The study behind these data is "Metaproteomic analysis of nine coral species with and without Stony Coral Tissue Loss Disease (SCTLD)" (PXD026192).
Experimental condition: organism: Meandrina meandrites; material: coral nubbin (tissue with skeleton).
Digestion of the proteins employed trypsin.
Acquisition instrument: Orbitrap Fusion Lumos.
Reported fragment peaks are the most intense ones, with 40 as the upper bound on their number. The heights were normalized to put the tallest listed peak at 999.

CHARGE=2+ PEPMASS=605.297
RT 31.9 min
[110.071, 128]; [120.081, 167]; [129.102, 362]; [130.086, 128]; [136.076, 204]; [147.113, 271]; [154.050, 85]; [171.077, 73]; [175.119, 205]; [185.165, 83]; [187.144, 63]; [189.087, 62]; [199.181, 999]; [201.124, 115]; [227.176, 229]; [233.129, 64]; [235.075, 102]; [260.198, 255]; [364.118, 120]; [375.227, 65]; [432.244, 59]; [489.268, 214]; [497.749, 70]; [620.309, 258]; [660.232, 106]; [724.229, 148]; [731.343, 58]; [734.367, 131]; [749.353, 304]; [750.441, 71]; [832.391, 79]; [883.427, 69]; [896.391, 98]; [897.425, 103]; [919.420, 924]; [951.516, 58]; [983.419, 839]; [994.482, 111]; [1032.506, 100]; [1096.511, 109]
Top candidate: IISM(ox)EMGGDIK (99%)
Formula: C50H88N12O18S2 | Intensity explained: 74% | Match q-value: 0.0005
What each peak is: 199.18 (a2); 919.42 (y9-CH4SO); 983.42 (y9); 129.10 (y1-H2O); 749.35 (y7); 147.11 (y1); 620.31 (y6); 260.20 (y2); 227.18 (b2); 489.27 (y5); 130.09 (y1-NH3); 364.12 (int(SM(ox)E)); 201.12 (int(IS)); 1096.51 (y10); 235.08 (int(SM(ox))); 1032.51 (y10-CH4SO); 896.39 (y8); 832.39 (y8-CH4SO); 375.23 (y3); 432.24 (y4); 731.34 (y7-H2O)